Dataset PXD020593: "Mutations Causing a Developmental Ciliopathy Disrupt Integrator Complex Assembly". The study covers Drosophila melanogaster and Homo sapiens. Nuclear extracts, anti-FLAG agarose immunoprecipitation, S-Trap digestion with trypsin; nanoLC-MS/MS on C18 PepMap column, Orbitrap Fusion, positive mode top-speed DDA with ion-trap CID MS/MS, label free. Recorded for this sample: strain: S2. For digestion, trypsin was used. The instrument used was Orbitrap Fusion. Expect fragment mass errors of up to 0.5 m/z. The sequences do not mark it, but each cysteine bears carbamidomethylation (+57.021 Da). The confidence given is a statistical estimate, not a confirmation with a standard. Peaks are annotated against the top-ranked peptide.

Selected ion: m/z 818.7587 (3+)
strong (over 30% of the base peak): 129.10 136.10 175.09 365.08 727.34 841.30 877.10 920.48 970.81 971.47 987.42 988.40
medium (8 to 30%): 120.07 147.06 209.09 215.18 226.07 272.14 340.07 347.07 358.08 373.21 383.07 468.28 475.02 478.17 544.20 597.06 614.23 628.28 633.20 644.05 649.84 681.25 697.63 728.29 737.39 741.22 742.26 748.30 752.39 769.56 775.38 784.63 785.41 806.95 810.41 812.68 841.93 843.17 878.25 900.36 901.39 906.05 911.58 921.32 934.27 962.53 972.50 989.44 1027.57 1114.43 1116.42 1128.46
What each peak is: 175.09 = y1, 544.20 = y4, 681.25 = y5, 752.39 = y6, 841.30 = y15++, 877.10 = y16++, 920.48 = y17++, 614.23 = y17+++, 970.81 = y18++, 1027.57 = y19++, 383.07 = b4-H2O, 373.21 = a4, 209.09 = b2-H2O or y3++
Best hit: EPSSLTSALSSSDAQQIAHQLKR
ID confidence: very strong, 99%
Modified residues: none | Chemical formula: C102H172N32O38 | Calculated monoisotopic mass: 2453.2510 Da | Precursor error: +1.3 ppm | Bond coverage: 9 of 22 | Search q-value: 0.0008 | Protein's organism: Drosophila melanogaster